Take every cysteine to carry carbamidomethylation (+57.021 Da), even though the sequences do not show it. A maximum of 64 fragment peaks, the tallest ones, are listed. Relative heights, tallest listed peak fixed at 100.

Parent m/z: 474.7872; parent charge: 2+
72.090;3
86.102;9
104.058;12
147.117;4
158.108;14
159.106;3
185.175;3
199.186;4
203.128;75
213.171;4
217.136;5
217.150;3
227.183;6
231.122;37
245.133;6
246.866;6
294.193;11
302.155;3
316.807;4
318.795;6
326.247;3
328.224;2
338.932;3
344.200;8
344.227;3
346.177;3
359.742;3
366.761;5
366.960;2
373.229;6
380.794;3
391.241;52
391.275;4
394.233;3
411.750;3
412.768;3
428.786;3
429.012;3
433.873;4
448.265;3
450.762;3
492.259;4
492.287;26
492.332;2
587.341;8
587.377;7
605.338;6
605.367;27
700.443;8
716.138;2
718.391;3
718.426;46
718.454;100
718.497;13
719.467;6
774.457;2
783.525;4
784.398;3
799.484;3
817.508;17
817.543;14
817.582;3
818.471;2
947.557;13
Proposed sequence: MVILTPFK - almost certain
Mods: none | Elemental formula: C46H77N9O10S | Calculated monoisotopic mass: 947.5514 Da | Precursor mass error: +8.9 ppm | Protein: Apolipophorin (APLP_1, A0A6A4WKX6) | Position in protein: 3658-3665 | Neutral mass: 947.560 Da | Stretches of unproven order: none
Identified fragments:
ion	m/z
y1	147.117
y2	294.193
y3	391.241
y4	492.287
y5	605.367
y6	718.454
y6++	359.742
y7	817.508
b2	231.122
b3	344.200
y3-H2O	373.229
y5-H2O	587.341
y6-H2O	700.443
y7-H2O	799.484
a1	104.058
a2	203.128
int IL-CO	199.186
int PF-CO	217.136
int IL	227.183
int PF	245.133
int VIL	326.247
int ILT	328.224
int TPF	346.177
y6 isotope	719.467

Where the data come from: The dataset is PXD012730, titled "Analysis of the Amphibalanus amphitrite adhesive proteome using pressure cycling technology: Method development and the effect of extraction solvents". Species of origin: Amphibalanus amphitrite. The study develops a pressure cycling technology workflow for extracting and digesting proteins from acorn barnacle adhesive (gummy glue) for proteomics. It compares several extraction solvents under pressure (100% or 30% hexafluoroisopropanol, 8 M urea, 60% methanol and combinations), each in triplicate. Peptides were produced with trypsin as the protease. Instrument = TripleTOF 5600.